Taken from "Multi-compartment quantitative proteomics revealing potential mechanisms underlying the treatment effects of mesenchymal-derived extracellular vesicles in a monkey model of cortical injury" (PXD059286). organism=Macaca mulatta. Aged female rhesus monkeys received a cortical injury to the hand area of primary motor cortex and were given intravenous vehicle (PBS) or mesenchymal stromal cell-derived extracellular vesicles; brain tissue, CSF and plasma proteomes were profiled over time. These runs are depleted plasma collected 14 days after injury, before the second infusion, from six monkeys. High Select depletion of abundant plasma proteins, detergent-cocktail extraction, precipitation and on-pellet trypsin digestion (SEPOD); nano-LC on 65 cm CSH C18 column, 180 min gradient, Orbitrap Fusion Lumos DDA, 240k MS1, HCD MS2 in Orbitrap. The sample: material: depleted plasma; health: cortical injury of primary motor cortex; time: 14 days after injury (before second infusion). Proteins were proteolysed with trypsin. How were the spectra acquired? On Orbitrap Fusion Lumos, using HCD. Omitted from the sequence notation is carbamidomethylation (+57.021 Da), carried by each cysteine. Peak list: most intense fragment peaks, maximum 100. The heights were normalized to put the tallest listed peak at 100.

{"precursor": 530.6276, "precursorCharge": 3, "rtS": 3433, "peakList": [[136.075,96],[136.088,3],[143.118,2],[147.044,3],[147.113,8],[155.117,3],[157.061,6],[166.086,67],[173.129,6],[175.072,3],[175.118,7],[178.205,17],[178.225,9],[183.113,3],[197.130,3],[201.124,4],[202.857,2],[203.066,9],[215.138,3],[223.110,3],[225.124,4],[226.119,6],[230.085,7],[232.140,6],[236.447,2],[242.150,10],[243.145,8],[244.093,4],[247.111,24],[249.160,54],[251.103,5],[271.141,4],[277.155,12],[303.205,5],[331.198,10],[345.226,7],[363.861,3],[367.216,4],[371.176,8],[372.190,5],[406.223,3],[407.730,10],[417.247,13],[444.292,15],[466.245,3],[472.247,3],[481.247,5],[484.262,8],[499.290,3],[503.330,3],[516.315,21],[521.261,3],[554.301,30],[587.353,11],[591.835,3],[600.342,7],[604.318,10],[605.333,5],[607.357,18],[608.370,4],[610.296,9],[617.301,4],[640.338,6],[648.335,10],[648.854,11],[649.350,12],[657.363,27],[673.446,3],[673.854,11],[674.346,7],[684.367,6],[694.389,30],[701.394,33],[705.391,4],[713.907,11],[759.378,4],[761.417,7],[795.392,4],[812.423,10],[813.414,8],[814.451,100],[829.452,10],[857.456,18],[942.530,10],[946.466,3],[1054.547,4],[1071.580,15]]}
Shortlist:
* YLNKEIQNAVNGVK | very high
PTMs: none
Share of listed intensity explained: 41%
Cleavages seen: 12 of 13
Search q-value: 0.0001
Protein match: Clusterin (CLU, A0A5F7ZJ02)
Species: Macaca mulatta
Measured neutral mass: 1588.861 Da
Marked peaks: 136.075 = Y immonium; 147.113 = y1; 249.160 = a2; 271.141 = int. VNG; 277.155 = b2; 303.205 = y3; 372.190 = int. NKE; 417.247 = y4; 499.290 = y5-NH3; 516.315 = y5; 587.353 = y6; 591.835 = y11-NH3²⁺; 600.342 = y11²⁺; 648.335 = b5; 648.854 = y12-NH3²⁺; 649.350 = y12-NH3²⁺ M+1; 657.363 = y12²⁺; 684.367 = y7-NH3; 701.394 = y7; 705.391 = y13-NH3²⁺; 713.907 = y13²⁺; 761.417 = b6; 812.423 = y8-NH3; 829.452 = y8; 942.530 = y9; 1054.547 = y10-NH3; 1071.580 = y10